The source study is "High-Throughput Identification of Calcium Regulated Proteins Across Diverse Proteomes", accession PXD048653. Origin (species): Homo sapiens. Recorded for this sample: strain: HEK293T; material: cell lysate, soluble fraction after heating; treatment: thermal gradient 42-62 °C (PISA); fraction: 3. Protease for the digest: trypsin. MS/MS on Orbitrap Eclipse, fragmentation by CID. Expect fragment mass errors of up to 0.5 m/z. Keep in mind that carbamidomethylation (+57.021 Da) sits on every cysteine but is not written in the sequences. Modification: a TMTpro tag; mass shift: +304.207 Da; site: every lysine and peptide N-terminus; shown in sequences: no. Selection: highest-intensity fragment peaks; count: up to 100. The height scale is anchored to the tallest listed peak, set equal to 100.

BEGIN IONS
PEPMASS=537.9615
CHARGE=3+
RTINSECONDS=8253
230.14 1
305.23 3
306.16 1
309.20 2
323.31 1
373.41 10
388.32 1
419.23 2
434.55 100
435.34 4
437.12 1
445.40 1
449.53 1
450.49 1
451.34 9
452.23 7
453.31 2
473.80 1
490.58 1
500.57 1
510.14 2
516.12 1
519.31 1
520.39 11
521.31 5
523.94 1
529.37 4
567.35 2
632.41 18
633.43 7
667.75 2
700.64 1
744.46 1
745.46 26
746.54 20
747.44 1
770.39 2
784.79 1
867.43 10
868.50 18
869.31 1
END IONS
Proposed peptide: VDIIPGFEFDR
Confidence in the match: 0.98
Close rivals: none
Modifications: only the fixed ones | Mass error: -0.1 ppm | Intensity explained: 61% | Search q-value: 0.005 | Species: Homo sapiens | Measured neutral mass: 1610.863 Da | Residues the ladder does not order: V1-I3, G6-R11
Interpreted peaks: 373.41 b4++, 419.23 y3-H2O, 434.55 y7++, 632.41 b3, 633.43 b3 M+1, 745.46 b4, 770.39 y6, 867.43 y7